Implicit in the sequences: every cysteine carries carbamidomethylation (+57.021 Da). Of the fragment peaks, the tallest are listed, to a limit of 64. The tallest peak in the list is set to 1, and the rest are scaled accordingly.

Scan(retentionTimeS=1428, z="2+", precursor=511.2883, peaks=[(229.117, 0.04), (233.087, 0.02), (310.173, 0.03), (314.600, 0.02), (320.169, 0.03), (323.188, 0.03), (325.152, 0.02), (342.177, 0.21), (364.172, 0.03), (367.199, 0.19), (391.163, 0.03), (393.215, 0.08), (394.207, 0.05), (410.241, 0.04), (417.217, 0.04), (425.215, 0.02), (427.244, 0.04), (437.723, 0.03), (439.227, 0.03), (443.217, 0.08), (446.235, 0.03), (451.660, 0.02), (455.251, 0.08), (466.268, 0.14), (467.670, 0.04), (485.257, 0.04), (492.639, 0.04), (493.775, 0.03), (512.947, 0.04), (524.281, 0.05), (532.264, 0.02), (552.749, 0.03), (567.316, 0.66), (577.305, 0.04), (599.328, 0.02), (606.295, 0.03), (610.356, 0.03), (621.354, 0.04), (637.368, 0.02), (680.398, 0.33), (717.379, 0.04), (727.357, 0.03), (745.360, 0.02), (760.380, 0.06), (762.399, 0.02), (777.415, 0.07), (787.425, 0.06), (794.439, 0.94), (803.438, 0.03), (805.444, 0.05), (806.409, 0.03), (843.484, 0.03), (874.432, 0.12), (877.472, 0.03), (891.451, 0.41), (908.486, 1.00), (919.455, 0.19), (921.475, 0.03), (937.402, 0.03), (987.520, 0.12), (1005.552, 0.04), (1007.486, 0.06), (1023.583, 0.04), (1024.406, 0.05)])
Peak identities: 908.486: y8 | 794.439: y7 | 567.316: y5 | 891.451: y8-17 | 680.398: y6 | 342.177: b3 | 367.199: y3 | 466.268: y4 | 777.415: y7-17 | 446.235: y8-17^2+ | 310.173: y2 | 637.368: b6-18 | 325.152: b3-17
Best hit: INNITVGYK
Assignment confidence: 99%
PTMs: none
Calculated mass: 1020.5604 Da
Error: +1.6 ppm
Explained intensity: 65%
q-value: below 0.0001

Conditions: The sample originates from Flavobacterium johnsoniae. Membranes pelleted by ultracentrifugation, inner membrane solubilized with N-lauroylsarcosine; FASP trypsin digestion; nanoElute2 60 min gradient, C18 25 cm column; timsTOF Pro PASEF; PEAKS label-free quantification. Proteins were cut into peptides with trypsin. Spectra were acquired on timsTOF Pro.